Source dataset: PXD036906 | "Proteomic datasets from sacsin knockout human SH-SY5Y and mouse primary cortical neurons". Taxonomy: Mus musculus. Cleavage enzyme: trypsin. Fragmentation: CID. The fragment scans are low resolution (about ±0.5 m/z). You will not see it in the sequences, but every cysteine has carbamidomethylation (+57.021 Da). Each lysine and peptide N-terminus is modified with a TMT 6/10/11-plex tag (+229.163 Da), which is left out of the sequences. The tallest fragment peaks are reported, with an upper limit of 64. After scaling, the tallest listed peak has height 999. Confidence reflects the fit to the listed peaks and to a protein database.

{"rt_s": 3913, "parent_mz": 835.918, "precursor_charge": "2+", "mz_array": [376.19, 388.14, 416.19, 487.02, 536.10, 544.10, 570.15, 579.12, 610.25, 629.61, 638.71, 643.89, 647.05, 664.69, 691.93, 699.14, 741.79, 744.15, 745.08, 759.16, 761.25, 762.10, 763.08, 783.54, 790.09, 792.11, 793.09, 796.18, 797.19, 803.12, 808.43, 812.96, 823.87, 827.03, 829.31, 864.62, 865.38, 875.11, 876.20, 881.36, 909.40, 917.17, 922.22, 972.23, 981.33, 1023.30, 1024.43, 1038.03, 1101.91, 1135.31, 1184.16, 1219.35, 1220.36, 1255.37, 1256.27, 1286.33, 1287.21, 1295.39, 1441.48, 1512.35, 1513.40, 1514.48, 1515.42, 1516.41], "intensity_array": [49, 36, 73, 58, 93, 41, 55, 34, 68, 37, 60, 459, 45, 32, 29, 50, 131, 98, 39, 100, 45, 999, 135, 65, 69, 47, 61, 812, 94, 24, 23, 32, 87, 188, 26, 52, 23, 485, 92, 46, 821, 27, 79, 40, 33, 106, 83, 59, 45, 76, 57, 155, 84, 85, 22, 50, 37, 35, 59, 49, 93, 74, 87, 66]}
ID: GEACDIPYCK
Certainty: firm
Could also be: none
Modified residues: only the fixed ones; Monoisotopic mass: 1669.8210 Da; Matched intensity: 60%; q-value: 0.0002; Protein match: Attractin-like protein 1 (Atrnl1, Q6A051); Neutral mass: 1669.821 Da; Order not shown by the fragments: G1-E2
Ion assignments: 376.19 y_1, 388.14 a_2, 487.02 b_3, 536.10 y_2, 647.05 b_4, 699.14 y_3, 744.15 b_5-H2O, 745.08 b_5-H2O isotope, 762.10 b_5, 763.08 b_5 isotope, 796.18 y_4, 797.19 y_4 isotope, 827.03 p-H2O^2+, 875.11 b_6, 876.20 b_6 isotope, 909.40 y_5, 972.23 b_7, 1135.31 b_8, 1255.37 y_8, 1256.27 y_8 isotope, 1295.39 b_9